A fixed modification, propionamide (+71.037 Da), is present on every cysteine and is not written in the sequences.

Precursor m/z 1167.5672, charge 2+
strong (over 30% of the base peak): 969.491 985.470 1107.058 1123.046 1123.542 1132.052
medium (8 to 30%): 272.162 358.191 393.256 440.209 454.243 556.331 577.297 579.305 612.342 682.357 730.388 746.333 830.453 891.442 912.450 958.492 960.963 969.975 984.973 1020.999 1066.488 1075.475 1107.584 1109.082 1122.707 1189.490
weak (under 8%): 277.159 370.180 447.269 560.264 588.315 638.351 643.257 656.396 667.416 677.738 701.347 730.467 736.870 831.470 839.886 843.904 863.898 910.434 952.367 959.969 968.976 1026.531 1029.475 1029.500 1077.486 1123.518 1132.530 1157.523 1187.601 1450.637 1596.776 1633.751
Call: no confident match

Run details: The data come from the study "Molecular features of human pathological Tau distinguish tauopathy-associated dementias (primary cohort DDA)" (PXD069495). Sampled organism(s): Homo sapiens. The proteins underwent trypsin digestion. The data come from timsTOF Pro.